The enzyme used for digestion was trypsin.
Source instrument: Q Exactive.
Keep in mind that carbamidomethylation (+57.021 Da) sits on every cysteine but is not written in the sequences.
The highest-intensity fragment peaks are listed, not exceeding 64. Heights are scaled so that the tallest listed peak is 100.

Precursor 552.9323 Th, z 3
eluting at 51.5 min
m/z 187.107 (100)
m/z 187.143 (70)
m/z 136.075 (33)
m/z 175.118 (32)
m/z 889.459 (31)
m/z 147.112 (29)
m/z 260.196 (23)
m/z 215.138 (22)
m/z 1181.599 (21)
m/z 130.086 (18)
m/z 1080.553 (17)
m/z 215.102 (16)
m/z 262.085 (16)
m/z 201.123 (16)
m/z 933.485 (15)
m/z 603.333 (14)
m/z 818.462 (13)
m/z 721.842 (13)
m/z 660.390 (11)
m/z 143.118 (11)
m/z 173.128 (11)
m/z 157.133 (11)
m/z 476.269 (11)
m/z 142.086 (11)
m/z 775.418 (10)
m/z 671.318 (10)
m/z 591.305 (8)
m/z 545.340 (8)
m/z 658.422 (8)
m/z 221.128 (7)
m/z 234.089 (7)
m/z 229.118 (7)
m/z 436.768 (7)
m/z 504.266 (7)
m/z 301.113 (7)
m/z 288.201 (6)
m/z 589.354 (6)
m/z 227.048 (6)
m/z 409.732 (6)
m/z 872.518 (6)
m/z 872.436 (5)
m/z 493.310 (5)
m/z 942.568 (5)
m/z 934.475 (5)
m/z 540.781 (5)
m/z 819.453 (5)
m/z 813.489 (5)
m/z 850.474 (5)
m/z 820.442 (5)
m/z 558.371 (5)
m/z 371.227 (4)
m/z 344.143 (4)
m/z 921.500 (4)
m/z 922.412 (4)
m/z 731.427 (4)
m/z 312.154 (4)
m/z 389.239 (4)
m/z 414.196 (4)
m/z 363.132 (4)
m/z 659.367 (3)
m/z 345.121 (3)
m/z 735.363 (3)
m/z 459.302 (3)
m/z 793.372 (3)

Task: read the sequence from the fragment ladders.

Precursor record: m/z 552.9323 | charge 3+ | neutral mass 1655.775 Da.

y series read C-terminus first; origin at water plus a proton (19.018):
y1 147.112: +128.094 = K
y2 260.196: +113.084 = L/I
y3 389.239: +129.043 = E
y4 504.266: +115.027 = D
y5 603.333: +99.067 = V
y6 731.427: +128.094 = K
y7 818.462: +87.035 = S
y8 933.485: +115.023 = a gap consistent with D
y9 1080.553: +147.068 = F
y10 1181.599: +101.046 = T
Remainder from the last y ion to MH+: 475.18 = an unassigned stretch

The steps fix <475.18>TF<115.023>SKVDELK, where a mass stands for residues that they leave open. L is written for L/I.

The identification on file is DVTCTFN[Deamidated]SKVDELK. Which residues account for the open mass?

DVTC[Carbamidomethyl] weighs 475.174, for the gap of 475.18.
N[Deamidated] weighs 115.027, for the gap of 115.023.
Whole peptide: calculated 1655.771 Da, measured 1655.775.

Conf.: 0.99
Assignments: 147.112 = y1 +K, 260.196 = y2 +L, 389.239 = y3 +E, 504.266 = y4 +D, 603.333 = y5 +V, 731.427 = y6 +K, 818.462 = y7 +S, 409.732 = y7++, 933.485 = y8 +N[Deamidated], 1080.553 = y9 +F, 540.781 = y9++, 1181.599 = y10 +T, 591.305 = y10++, 671.318 = y11++ +C, 721.842 = y12++ +T, 215.102 = b2 +DV, 130.086 = y1-NH3, 371.227 = y3-H2O, 187.107 = a2, 173.128 = int VT-CO, 201.123 = int VT, 234.089 = int TC-CO, 262.085 = int TC, 344.143 = int VDE, 345.121 = int TCT-H2O, 363.132 = int TCT